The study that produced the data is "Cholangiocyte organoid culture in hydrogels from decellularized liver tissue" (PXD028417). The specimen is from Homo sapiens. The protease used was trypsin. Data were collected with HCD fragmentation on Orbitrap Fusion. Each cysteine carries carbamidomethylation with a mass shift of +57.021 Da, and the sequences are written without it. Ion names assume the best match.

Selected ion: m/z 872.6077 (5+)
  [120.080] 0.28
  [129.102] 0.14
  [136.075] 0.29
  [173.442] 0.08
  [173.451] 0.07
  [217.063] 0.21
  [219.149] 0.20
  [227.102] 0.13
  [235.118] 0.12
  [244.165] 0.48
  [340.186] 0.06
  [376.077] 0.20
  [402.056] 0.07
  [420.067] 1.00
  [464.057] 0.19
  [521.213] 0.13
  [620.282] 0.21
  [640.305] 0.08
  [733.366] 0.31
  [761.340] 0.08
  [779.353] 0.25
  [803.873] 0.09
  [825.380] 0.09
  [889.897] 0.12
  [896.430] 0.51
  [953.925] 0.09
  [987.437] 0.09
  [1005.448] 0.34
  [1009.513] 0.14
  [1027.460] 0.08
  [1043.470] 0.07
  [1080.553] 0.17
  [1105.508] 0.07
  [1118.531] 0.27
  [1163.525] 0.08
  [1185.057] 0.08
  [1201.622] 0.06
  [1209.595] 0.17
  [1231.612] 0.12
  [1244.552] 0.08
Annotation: 244.165 = y2 +PK; 1201.622 = y11; 825.380 = y14^2 +CCQ; 889.897 = y15^2 +E; 953.925 = y16^2 +Q; 1027.460 = y17^2 +F; 1105.508 = y19^2 +GV; 1244.552 = y21^2 +YN[+0.9840]; 235.118 = b2 +HP; 779.353 = b6; 1005.448 = b8 +PE; 1118.531 = b9 +L; 1231.612 = b10 +L; 129.102 = y1-H2O; 761.340 = b6-H2O; 987.437 = b8-H2O; 340.186 = int PEL; 120.080 = F immonium; 136.075 = Y immonium
Assignment: HPYFYAPELLYYANKYN[+0.9840]GVFQECCQAEDKGACLLPK at M+1 [85%] or none of these [15%]
Mods: deamidation on N17
Formula: C199H285N47O58S3
Calculated monoisotopic mass: 4356.9959 Da
Share of listed intensity explained: 43%
Bonds covered: 13 of 35
Source protein: Albumin (ALB, P02769)
Protein positions: 169-204
Protein's organism: Bos taurus
Order not shown by the fragments: H1-P2, Y3-A6, P7-E8, Y11-K15, Y16-N17, G18-V19, C23-Q25, A26-L34, P35-K36